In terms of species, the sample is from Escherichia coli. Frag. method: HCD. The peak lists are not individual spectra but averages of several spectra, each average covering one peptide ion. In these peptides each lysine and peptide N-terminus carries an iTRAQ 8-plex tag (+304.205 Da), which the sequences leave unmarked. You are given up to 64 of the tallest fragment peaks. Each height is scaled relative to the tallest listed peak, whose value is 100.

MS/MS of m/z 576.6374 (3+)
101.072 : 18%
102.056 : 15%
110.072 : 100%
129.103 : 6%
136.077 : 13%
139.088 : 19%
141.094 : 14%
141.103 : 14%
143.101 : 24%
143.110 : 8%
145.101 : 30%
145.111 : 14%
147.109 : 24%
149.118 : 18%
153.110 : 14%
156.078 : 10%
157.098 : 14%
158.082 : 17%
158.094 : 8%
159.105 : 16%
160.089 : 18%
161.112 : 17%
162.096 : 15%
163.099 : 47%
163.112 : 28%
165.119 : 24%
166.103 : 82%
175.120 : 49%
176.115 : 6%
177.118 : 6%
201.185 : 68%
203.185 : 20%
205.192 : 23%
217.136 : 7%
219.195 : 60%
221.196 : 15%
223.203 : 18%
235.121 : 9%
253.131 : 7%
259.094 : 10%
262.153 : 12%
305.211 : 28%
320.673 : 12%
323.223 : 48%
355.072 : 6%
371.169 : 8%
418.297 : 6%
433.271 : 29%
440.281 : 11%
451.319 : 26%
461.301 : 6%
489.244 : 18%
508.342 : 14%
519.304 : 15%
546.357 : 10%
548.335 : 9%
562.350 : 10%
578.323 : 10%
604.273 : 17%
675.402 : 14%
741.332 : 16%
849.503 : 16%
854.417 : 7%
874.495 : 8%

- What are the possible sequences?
    QLEAQLHDANER, 99%

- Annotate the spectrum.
  110.072 -> imm. H | 175.120 -> y1 | 433.271 -> b1 | 305.211 -> cleaved tag | 489.244 -> y4 | 101.072 -> imm. Q | 604.273 -> y5 | 741.332 -> y6 | 102.056 -> imm. E | 675.402 -> b3 | 546.357 -> b2 | 874.495 -> b5 | 158.094 -> y1-NH3 | 371.169 -> y6++ | 854.417 -> y7

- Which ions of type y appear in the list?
  y1, y4, y5, y6 and y7.